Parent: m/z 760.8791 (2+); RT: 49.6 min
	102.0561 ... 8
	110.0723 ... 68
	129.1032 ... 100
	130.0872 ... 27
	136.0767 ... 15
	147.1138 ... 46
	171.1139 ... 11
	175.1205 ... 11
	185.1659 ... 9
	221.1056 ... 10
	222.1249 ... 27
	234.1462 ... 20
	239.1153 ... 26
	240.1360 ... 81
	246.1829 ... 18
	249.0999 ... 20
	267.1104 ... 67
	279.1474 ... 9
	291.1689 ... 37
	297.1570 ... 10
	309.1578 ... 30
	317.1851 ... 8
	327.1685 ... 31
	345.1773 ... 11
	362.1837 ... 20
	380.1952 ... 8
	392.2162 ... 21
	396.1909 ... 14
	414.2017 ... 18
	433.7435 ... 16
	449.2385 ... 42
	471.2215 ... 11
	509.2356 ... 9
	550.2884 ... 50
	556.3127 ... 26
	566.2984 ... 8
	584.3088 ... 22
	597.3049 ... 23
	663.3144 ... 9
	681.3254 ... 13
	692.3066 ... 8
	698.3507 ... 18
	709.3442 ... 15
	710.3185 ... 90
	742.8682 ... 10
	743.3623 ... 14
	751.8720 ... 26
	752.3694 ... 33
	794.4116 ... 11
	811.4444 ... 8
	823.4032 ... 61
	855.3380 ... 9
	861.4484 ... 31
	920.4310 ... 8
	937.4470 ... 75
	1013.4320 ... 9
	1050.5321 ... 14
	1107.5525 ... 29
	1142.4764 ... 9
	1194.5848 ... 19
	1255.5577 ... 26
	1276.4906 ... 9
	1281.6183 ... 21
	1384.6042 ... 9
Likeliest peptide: (-17.03)-QKSSGLNLC(+57.02)TGTGSK
Probability: 99%
Close rivals: nothing close
Elemental formula: C61H105N19O24S | Mass error: +8.9 ppm | Intensity explained: 67% | Protein: NAD kinase 2, mitochondrial (NADK2, Q4G0N4) | Observed mass: 1519.744 Da | Stretches of unproven order: Q1-K2
Fragment ions:
	102.0561 ... 8 = unassigned
	110.0723 ... 68 = unassigned
	129.1032 ... 100 = y1-H2O
	130.0872 ... 27 = y1-NH3
	136.0767 ... 15 = unassigned
	147.1138 ... 46 = y1
	171.1139 ... 11 = internal GL
	175.1205 ... 11 = unassigned
	185.1659 ... 9 = unassigned
	221.1056 ... 10 = unassigned
	222.1249 ... 27 = b2-H2O
	234.1462 ... 20 = y2
	239.1153 ... 26 = unassigned
	240.1360 ... 81 = b2
	246.1829 ... 18 = unassigned
	249.0999 ... 20 = unassigned
	267.1104 ... 67 = unassigned
	279.1474 ... 9 = unassigned
	291.1689 ... 37 = y3
	297.1570 ... 10 = unassigned
	309.1578 ... 30 = b3-H2O
	317.1851 ... 8 = unassigned
	327.1685 ... 31 = b3
	345.1773 ... 11 = internal SSGL
	362.1837 ... 20 = unassigned
	380.1952 ... 8 = unassigned
	392.2162 ... 21 = y4
	396.1909 ... 14 = b4-H2O
	414.2017 ... 18 = b4
	433.7435 ... 16 = unassigned
	449.2385 ... 42 = y5
	471.2215 ... 11 = b5
	509.2356 ... 9 = unassigned
	550.2884 ... 50 = y6
	556.3127 ... 26 = a6
	566.2984 ... 8 = b6-H2O
	584.3088 ... 22 = b6
	597.3049 ... 23 = unassigned
	663.3144 ... 9 = unassigned
	681.3254 ... 13 = b7-NH3
	692.3066 ... 8 = y7-H2O
	698.3507 ... 18 = b7
	709.3442 ... 15 = unassigned
	710.3185 ... 90 = y7
	742.8682 ... 10 = unassigned
	743.3623 ... 14 = unassigned
	751.8720 ... 26 = precursor-H2O++
	752.3694 ... 33 = precursor-NH3++
	794.4116 ... 11 = b8-NH3
	811.4444 ... 8 = unassigned
	823.4032 ... 61 = y8
	855.3380 ... 9 = unassigned
	861.4484 ... 31 = unassigned
	920.4310 ... 8 = unassigned
	937.4470 ... 75 = y9
	1013.4320 ... 9 = unassigned
	1050.5321 ... 14 = y10
	1107.5525 ... 29 = y11
	1142.4764 ... 9 = unassigned
	1194.5848 ... 19 = y12
	1255.5577 ... 26 = unassigned
	1276.4906 ... 9 = unassigned
	1281.6183 ... 21 = y13
	1384.6042 ... 9 = unassigned

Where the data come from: organism=Homo sapiens. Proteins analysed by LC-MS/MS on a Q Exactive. Conditions of this sample: method: Q Exactive, LC-MS/MS. Proteins were cut into peptides with trypsin. Fragmentation: HCD.